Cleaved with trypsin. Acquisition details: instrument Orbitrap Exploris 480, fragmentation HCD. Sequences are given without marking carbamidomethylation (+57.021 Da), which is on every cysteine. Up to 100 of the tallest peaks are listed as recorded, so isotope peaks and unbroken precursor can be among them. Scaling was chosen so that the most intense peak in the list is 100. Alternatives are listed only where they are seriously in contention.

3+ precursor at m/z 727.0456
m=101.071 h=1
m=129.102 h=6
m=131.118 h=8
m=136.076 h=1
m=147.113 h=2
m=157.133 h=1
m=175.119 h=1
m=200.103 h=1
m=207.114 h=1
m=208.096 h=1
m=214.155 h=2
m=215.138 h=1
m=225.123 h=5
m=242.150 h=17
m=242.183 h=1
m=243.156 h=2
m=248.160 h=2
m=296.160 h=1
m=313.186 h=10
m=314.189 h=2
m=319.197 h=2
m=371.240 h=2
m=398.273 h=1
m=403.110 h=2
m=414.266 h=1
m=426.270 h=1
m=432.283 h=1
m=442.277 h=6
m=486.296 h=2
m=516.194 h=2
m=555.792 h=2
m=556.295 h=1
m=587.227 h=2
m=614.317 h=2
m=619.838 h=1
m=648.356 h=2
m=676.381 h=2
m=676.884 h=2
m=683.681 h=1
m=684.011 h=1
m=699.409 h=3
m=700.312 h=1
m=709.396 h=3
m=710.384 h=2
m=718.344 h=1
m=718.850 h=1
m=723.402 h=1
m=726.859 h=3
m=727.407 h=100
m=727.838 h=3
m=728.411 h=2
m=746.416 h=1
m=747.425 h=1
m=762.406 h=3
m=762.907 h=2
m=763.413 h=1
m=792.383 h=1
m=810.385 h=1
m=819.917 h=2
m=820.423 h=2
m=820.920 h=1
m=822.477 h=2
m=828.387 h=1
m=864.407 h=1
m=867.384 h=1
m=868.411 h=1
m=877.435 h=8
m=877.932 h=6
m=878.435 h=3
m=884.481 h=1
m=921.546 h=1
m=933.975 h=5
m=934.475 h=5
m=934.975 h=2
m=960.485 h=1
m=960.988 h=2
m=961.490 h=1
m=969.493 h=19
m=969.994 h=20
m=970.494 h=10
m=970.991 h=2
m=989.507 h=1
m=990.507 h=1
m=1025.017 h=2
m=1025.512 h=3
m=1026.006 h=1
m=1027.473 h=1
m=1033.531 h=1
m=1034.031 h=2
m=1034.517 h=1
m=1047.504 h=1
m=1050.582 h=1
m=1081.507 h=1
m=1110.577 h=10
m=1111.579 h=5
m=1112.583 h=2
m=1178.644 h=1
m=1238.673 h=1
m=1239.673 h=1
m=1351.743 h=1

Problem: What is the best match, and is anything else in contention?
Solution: IQAIDDGDLKPEHVSEIATK [99%]

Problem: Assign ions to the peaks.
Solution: imm(Q) 101.071, y1-H2O 129.102, y1 147.113, int QA 200.103, a2 214.155, b2-NH3 225.123, b2 242.150, y2 248.160, b3-NH3 296.160, b3 313.186, b3 isotope 314.189, y3 319.197, a4 398.273, int DDGD 403.110, y4-H2O 414.266, b4 426.270, y4 432.283, y10²⁺ 555.792, y10²⁺ isotope 556.295, y11²⁺ 619.838, y6 648.356, y12²⁺ 676.381, y12²⁺ isotope 676.884, y7 747.425, y14²⁺ 762.406, y14²⁺ isotope 762.907, y14²⁺ 2nd isotope 763.413, y15²⁺ 819.917, y15²⁺ isotope 820.423, y15²⁺ 2nd isotope 820.920, y16²⁺ 877.435, y16²⁺ isotope 877.932, y16²⁺ 2nd isotope 878.435, y8 884.481, y17²⁺ 933.975, y17²⁺ isotope 934.475, y17²⁺ 2nd isotope 934.975, y18-H2O²⁺ 960.485, y18-NH3²⁺ 960.988, y18-NH3²⁺ isotope 961.490, y18²⁺ 969.493, y18²⁺ isotope 969.994, y18²⁺ 2nd isotope 970.494, y18²⁺ 3rd isotope 970.991, y19-NH3²⁺ 1025.017, y19-NH3²⁺ isotope 1025.512, y19-NH3²⁺ 2nd isotope 1026.006, y19²⁺ 1033.531, y19²⁺ isotope 1034.031, y10 1110.577, y10 isotope 1111.579, y10 2nd isotope 1112.583, y11 1238.673, y11 isotope 1239.673

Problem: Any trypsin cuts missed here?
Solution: No.

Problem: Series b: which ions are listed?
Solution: b2, b3 and b4.

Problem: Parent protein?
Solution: RNA polymerase sigma factor RpoH (rpoH, Q1MCS4, Rhizobium johnstonii), residues 146 to 165 (other genes whose proteins hold it: 1).

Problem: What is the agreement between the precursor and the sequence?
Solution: The m/z calculates to 727.0462, so the error is -0.9 ppm.